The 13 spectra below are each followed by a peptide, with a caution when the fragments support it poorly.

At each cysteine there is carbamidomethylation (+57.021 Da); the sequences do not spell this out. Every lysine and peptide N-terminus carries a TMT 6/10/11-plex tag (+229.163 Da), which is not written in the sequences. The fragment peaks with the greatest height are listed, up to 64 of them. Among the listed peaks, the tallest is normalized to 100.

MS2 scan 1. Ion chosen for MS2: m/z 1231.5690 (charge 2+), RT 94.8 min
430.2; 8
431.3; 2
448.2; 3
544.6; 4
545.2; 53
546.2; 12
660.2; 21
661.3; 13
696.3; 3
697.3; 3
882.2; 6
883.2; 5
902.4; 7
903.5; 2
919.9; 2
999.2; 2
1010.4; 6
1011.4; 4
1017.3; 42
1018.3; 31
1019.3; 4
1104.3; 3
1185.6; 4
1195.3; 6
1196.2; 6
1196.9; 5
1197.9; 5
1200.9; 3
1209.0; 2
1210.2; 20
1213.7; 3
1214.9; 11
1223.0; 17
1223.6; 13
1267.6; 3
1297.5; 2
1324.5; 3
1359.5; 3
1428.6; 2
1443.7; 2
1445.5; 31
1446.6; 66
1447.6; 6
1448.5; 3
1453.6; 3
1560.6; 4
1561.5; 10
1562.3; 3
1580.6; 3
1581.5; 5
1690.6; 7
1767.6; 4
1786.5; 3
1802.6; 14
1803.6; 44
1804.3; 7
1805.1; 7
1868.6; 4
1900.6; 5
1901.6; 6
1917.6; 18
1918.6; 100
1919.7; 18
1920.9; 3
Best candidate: TVN[Deamidated]DLEDSYGQQWTYEQR (confidence 0.98)
Peak identities: 430.2 is b2, 431.3 is b2 13C, 545.2 is b3, 546.2 is b3 13C, 660.2 is b4, 696.3 is y5, 882.2 is y6, 902.4 is b6, 903.5 is b6 13C, 999.2 is b7-H2O, 1010.4 is y7, 1011.4 is y7 13C, 1017.3 is b7, 1018.3 is b7 13C, 1104.3 is b8, 1195.3 is y9, 1267.6 is b9, 1324.5 is b10, 1428.6 is y11-NH3, 1445.5 is y11, 1560.6 is y12, 1580.6 is b12, 1802.6 is y14, 1900.6 is y15-NH3, 1901.6 is y15-NH3 13C, 1917.6 is y15

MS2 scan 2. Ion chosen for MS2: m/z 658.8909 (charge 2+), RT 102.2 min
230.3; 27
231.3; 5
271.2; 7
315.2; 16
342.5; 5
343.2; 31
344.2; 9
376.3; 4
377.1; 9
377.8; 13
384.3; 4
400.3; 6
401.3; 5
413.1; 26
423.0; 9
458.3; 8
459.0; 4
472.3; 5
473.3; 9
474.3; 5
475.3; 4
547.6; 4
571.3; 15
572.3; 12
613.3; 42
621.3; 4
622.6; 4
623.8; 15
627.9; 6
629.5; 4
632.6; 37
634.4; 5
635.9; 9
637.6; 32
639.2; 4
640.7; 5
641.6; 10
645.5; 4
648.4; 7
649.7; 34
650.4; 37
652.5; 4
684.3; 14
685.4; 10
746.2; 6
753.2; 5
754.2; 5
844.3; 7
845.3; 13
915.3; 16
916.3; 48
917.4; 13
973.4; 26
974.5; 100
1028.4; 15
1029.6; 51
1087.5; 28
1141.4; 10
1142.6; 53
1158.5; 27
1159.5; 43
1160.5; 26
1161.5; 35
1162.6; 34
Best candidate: LGGNICALLR via the M+1 peak (confidence 0.99)
Peak identities: 271.2 is y2-NH3, 315.2 is a1, 343.2 is b1, 384.3 is y3-NH3, 400.3 is b2, 472.3 is y4, 571.3 is b4, 684.3 is b5, 844.3 is b6, 915.3 is b7, 916.3 is y8, 917.4 is y8 13C, 973.4 is y9, 1028.4 is b8, 1141.4 is b9

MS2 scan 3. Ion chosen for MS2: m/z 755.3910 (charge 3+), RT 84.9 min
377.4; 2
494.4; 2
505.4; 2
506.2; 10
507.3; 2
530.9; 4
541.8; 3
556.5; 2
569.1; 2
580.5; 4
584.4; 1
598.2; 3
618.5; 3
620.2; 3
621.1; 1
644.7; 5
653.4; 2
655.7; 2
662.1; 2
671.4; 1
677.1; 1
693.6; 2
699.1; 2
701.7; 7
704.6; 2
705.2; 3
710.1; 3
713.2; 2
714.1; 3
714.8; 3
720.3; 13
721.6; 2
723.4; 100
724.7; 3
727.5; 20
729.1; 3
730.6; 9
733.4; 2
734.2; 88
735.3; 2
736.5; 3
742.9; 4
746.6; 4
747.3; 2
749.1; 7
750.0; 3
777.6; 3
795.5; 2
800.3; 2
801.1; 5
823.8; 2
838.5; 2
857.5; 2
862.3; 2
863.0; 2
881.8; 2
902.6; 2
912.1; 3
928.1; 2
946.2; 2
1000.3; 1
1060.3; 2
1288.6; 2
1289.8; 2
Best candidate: TYPEPEGGVELLENPPHR via the M+1 peak (confidence 0.99)
Peak identities: 506.2 is y4, 507.3 is y4 13C, 580.5 is b9++, 620.2 is y5, 621.1 is y5 13C, 644.7 is b10++, 720.3 is b4, 723.4 is y13++, 862.3 is y7

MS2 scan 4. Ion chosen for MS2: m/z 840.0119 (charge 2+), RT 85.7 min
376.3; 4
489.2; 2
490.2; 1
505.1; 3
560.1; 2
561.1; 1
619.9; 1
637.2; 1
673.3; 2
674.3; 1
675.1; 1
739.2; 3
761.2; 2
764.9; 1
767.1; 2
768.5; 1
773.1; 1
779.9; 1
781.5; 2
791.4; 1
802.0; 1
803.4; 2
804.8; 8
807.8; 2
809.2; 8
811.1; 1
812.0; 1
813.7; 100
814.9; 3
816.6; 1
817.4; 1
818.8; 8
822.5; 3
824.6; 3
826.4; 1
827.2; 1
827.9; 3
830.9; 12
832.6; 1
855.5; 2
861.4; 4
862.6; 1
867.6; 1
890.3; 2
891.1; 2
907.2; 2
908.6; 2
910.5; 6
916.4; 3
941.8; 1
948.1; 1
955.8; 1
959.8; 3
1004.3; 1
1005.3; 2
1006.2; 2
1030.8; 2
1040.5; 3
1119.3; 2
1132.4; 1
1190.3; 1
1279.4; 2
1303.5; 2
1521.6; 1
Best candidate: AVFQCAVLALK via the M+1 peak (confidence 0.40) / anything else (confidence 0.60)
Peak identities: 376.3 is y1, 673.3 is y4, 1005.3 is b7

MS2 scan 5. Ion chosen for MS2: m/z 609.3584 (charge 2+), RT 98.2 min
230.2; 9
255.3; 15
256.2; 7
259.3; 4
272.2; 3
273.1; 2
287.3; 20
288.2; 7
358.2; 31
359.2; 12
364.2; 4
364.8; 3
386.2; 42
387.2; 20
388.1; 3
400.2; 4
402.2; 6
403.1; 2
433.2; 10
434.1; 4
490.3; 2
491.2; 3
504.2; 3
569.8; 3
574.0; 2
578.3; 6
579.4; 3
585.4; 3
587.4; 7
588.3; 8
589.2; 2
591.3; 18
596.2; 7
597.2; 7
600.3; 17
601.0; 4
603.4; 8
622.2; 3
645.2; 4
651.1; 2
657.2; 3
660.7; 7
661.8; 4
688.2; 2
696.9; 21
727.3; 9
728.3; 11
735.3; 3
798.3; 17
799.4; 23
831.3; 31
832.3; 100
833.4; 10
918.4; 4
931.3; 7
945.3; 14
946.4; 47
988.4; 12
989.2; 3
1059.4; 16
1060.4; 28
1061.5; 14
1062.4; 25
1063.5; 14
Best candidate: GVPLMAFPR via the M+1 peak (confidence 0.98)
Peak identities: 272.2 is y2, 287.3 is b1, 358.2 is a2, 386.2 is b2, 402.2 is y3-NH3, 490.3 is y4, 578.3 is b4-H2O, 579.4 is b4-H2O 13C, 596.2 is b4, 727.3 is b5, 798.3 is b6, 831.3 is y7, 945.3 is b7

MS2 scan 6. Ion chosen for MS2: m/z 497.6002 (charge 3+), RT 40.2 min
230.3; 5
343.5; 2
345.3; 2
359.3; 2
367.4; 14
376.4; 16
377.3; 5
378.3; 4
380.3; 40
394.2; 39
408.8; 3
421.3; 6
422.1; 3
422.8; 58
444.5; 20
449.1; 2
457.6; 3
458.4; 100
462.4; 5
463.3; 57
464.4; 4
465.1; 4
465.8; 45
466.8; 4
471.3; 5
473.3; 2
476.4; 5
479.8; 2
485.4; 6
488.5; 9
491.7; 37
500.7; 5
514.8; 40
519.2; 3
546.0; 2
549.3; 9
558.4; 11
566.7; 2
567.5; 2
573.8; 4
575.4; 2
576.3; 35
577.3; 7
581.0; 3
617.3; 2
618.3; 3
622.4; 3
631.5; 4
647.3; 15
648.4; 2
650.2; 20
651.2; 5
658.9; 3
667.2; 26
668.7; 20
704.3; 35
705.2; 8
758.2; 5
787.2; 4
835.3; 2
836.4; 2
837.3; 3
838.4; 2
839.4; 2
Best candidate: ECMHGALSK (confidence 0.99)
Peak identities: 376.4 is y1, 377.3 is y1 13C, 394.2 is b4++, 421.3 is y6++, 422.8 is b5++, 458.4 is b6++, 463.3 is y2, 464.4 is y2 13C, 491.7 is prec-H2O+++, 514.8 is b7++, 519.2 is b2, 549.3 is b8-H2O++, 558.4 is b8++ or y3-H2O, 566.7 is y8++, 576.3 is y3, 577.3 is y3 13C, 647.3 is y4, 648.4 is y4 13C, 650.2 is b3, 651.2 is b3 13C, 704.3 is y5, 705.2 is y5 13C, 787.2 is b4

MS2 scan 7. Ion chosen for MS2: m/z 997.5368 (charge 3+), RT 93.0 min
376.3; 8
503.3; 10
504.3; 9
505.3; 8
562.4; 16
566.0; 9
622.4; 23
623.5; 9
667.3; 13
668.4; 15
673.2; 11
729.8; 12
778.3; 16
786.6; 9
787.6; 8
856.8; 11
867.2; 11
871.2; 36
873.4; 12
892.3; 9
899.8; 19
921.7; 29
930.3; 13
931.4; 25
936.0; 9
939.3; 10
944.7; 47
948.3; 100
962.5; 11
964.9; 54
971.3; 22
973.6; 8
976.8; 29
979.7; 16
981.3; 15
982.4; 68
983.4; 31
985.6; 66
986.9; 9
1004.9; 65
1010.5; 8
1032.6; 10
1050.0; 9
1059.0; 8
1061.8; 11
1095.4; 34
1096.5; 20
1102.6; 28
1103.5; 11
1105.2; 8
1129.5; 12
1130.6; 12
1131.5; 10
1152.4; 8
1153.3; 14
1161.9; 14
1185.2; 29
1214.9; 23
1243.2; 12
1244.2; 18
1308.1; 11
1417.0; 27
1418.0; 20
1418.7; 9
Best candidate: NYDMNDLPGPPSKPQVTDVSK via the M+1 peak (confidence 0.98)
Peak identities: 376.3 is y1, 503.3 is y7++, 562.4 is y3, 622.4 is b3, 623.5 is b3 13C, 778.3 is y5, 867.2 is b5, 871.2 is y12++, 899.8 is y13++, 944.7 is b13++, 948.3 is y14++, 982.4 is b6, 983.4 is b6 13C, 1004.9 is y15++, 1095.4 is b7, 1096.5 is b7 13C, 1102.6 is y8, 1103.5 is y8 13C, 1308.1 is b20++

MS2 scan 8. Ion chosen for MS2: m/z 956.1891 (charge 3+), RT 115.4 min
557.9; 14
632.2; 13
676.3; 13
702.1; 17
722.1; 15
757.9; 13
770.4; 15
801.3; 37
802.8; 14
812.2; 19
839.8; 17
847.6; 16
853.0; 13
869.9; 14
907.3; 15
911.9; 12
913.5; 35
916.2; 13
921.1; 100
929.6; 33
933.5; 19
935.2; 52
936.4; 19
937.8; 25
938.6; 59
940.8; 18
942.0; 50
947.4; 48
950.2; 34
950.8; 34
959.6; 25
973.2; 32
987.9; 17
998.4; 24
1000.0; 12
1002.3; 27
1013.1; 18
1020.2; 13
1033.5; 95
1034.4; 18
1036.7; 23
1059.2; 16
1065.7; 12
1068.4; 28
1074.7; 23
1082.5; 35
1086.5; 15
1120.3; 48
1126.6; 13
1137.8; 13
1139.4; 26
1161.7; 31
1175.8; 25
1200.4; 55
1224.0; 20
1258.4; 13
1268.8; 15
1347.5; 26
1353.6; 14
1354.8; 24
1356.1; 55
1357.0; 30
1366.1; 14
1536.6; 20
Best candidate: none found

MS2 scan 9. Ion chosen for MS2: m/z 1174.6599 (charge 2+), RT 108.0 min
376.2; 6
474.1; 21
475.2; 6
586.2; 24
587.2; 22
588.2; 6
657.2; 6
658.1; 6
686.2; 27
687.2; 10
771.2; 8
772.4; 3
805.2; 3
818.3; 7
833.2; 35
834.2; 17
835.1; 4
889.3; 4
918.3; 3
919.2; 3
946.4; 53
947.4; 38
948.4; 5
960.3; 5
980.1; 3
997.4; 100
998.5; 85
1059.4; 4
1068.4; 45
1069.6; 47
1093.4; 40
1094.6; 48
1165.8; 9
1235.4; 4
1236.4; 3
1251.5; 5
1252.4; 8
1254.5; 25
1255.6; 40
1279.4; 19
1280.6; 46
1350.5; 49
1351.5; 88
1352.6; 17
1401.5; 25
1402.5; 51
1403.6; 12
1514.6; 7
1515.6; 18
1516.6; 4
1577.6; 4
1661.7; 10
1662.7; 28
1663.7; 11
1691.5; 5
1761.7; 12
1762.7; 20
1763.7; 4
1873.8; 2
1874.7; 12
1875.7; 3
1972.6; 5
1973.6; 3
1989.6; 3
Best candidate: EDLVFIFWAPENAPLK via the M+1 peak (confidence 0.55) / EDLVFIFWAPEN[Deamidated]APLK (confidence 0.40)
The 1 Da shift has two readings: isotope or deamidation.
Peak identities (best match): 376.2 is y1, 474.1 is b2, 475.2 is b2 13C, 586.2 is y3, 657.2 is y4, 658.1 is a4, 686.2 is b4, 687.2 is b4 13C, 771.2 is y5, 772.4 is y5 13C, 805.2 is a5, 833.2 is b5, 834.2 is b5 13C, 918.3 is a6, 946.4 is b6, 947.4 is b6 13C, 997.4 is y7, 1068.4 is y8, 1093.4 is b7, 1165.8 is prec-NH3++, 1251.5 is a8, 1254.5 is y9, 1279.4 is b8, 1350.5 is b9, 1401.5 is y10, 1514.6 is y11, 1661.7 is y12, 1662.7 is a12, 1761.7 is b13, 1873.8 is y14

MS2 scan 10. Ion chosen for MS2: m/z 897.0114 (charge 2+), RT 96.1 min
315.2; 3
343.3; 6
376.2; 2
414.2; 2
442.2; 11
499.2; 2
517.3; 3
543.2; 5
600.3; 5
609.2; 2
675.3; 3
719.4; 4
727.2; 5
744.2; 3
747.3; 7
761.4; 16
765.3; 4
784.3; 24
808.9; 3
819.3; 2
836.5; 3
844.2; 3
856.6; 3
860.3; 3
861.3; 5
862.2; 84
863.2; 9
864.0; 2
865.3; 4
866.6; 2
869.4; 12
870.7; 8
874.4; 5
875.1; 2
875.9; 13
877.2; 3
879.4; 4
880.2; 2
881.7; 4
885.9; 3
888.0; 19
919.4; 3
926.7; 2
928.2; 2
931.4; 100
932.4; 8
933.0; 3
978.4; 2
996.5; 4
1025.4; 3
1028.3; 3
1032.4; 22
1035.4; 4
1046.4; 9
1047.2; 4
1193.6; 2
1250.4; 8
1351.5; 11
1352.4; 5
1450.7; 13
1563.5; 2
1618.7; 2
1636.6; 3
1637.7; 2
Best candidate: IVTGFN[Deamidated]GIPFTIQR (confidence 0.98)
Peak identities: 315.2 is a1, 343.3 is b1, 414.2 is a2, 442.2 is b2, 499.2 is y4-H2O, 517.3 is y4, 543.2 is b3, 600.3 is b4, 719.4 is a5, 744.2 is y6-NH3, 747.3 is b5, 761.4 is y6, 844.2 is b6-H2O, 862.2 is b6, 863.2 is b6 13C, 874.4 is y7, 888.0 is prec-H2O++, 919.4 is b7, 931.4 is y8, 932.4 is y8 13C, 1028.3 is y9-H2O, 1032.4 is b8, 1046.4 is y9, 1047.2 is y9 13C, 1193.6 is y10, 1250.4 is y11, 1351.5 is y12, 1352.4 is y12 13C, 1450.7 is y13, 1618.7 is b13

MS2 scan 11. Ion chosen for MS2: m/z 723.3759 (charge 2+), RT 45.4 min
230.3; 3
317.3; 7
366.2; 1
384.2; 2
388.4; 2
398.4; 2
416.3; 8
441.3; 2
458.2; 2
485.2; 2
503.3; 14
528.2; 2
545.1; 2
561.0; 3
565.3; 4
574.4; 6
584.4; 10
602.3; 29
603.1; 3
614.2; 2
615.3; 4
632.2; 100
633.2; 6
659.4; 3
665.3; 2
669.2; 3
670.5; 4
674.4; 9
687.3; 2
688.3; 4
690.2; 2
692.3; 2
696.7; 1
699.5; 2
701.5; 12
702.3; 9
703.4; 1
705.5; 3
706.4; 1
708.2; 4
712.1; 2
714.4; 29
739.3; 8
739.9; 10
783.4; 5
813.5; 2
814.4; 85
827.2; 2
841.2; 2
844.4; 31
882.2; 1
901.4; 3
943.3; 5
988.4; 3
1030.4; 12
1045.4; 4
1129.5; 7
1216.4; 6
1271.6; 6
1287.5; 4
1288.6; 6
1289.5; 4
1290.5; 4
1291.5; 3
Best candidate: SVSVPDSSGPER (confidence 0.99)
Peak identities: 317.3 is b1, 388.4 is a2, 416.3 is b2, 458.2 is y4, 485.2 is b3-H2O, 503.3 is b3, 528.2 is y5-NH3, 565.3 is y11++, 574.4 is a4, 584.4 is b4-H2O, 602.3 is b4, 603.1 is b4 13C, 614.2 is y6-H2O, 615.3 is y6-NH3, 632.2 is y6, 633.2 is y6 13C, 714.4 is prec-H2O++, 814.4 is b6, 844.4 is y8, 901.4 is b7, 943.3 is y9, 988.4 is b8, 1030.4 is y10, 1045.4 is b9, 1129.5 is y11, 1271.6 is b11

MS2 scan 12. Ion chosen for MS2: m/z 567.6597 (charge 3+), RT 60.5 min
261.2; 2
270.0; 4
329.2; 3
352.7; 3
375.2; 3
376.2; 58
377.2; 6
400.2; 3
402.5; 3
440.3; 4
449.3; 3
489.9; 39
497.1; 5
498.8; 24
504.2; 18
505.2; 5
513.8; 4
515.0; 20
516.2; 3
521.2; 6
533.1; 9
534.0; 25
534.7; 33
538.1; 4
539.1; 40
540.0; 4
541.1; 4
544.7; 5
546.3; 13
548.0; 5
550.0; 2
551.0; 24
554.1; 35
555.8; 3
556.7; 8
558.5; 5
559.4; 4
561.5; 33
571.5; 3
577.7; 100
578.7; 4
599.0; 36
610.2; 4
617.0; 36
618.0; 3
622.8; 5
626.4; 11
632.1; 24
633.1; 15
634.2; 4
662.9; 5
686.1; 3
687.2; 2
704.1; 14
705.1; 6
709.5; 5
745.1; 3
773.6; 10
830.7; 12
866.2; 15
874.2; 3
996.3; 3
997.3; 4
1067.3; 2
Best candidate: VAPPSESVAEQK via the M+1 peak (confidence 0.99)
Peak identities: 329.2 is b1, 376.2 is y1, 377.2 is y1 13C, 400.2 is b2, 449.3 is b7++, 489.9 is b8-H2O++, 497.1 is b3, 498.8 is b8++, 504.2 is y2, 505.2 is y2 13C, 534.7 is b9++, 554.1 is y8++, 561.5 is prec-H2O+++, 599.0 is b10++, 662.9 is b11++, 704.1 is y4, 705.1 is y4 13C, 996.3 is b8

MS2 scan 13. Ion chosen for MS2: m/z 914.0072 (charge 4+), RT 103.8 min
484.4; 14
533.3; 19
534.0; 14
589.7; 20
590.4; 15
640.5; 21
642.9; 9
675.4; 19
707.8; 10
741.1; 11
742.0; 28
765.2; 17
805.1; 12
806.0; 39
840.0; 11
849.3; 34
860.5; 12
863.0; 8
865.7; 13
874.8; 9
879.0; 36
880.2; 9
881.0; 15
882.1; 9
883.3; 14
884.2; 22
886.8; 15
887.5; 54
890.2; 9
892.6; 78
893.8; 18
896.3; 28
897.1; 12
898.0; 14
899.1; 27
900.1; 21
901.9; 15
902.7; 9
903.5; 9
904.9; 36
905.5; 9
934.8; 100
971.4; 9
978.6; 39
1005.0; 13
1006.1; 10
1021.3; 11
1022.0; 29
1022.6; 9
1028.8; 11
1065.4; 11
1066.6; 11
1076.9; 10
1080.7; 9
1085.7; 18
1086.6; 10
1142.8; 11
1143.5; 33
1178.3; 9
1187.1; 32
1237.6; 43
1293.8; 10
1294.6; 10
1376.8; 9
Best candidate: RPTPATLVLTSDQSSPEIDEDRIPNSLLK via the M+2 peak (confidence 0.65) / RPTPATLVLTSDQSSPEIDEDRIPN[Deamidated]SLLK via the M+1 peak (confidence 0.10) / RPTPATLVLTSDQ[Deamidated]SSPEIDEDRIPNSLLK via the M+1 peak (confidence 0.05) / anything else (confidence 0.20)
The 1 Da shift has two readings: isotope or deamidation.
Peak identities (best match): 533.3 is b8++, 640.5 is b10++, 642.9 is y9++, 849.3 is b14++, 863.0 is y21+++, 892.6 is b15++, 934.8 is y14++, 1085.7 is y17++, 1143.5 is y18++, 1237.6 is y20++, 1293.8 is y21++

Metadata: The sample was sourced from Mus musculus. Proteins were digested with trypsin. Fragmentation method: CID. Fragments were measured at unit resolution, so match them within 0.5 m/z.